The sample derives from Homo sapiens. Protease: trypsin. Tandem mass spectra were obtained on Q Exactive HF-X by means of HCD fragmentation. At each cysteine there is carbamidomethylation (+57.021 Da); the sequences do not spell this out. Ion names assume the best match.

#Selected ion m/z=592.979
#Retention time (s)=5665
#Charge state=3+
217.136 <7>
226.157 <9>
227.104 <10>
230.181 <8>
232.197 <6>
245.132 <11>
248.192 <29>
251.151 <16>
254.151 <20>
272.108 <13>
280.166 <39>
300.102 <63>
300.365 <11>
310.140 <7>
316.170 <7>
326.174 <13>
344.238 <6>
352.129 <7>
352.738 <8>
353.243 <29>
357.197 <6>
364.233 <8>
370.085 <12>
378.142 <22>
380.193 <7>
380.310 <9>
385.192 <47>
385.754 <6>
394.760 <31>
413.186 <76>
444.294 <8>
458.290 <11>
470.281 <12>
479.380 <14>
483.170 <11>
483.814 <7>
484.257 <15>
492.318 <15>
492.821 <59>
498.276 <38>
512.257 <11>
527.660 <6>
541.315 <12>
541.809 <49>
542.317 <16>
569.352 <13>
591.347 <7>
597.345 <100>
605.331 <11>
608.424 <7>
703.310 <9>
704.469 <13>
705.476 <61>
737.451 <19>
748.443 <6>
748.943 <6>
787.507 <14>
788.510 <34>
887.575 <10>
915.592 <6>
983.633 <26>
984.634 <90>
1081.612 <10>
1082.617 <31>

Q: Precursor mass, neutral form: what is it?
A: It comes to 1775.915 Da, via (m/z − 1.00728) × 3.

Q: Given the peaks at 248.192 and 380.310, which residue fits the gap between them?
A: The step is 132.118; lysine (K) with a SILAC label has residue mass 132.120 and matches it.

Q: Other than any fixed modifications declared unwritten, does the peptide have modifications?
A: Yes. To report: phosphorylation on S2, phosphorylation on T9, a SILAC label on K13 and a SILAC label on K15.

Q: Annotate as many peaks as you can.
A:
y2 +PK[Label:2H(4)]	248.192
y3 +K[Label:2H(4)]	380.310
y4 +V	479.380
y5 +E	608.424
y6 +P	705.476
y6++	353.243
y9 +PVT[Phospho]	1082.617
y9++	541.809
y10++ +V	591.347
b3 +LS[Phospho]A	352.129
b4 +M	483.170
y2-H2O	230.181
y6-H2O++	344.238
y7-H3PO4	788.510
y7-H3PO4++	394.760
y8-H3PO4	887.575
y8-H3PO4++	444.294
y9-H3PO4	984.634
y9-H3PO4++	492.821
b3-H3PO4	254.151
b4-H3PO4	385.192
b5-H3PO4	498.276
b6-H3PO4	597.345
int. ML-CO	217.136
int. PE	227.104
int. VK[Label:2H(4)]	232.197
int. ML	245.132
int. AML	316.170
int. PEV	326.174
int. S[Phospho]AM	370.085
int. PVT[Phospho]	378.142
int. PEVK[Label:2H(4)]	458.290
int. PVT[Phospho]PEV	703.310

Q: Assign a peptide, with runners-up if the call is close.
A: LS[Phospho]AMLVPVT[Phospho]PEVK[Label:2H(4)]PK[Label:2H(4)] (confidence 0.99)

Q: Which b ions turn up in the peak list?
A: b3 and b4.

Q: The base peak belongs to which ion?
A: m/z 597.345: b6-H3PO4, the first 6 residues (LSAMLV), charge 1+ after loss of phosphoric acid.

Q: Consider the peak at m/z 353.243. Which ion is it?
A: Assignment for m/z 353.243: y6++, i.e. the last 6 residues (PEVKPK), charge 2+.

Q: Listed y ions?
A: y2, y3, y4, y5, y6, y9 and y10.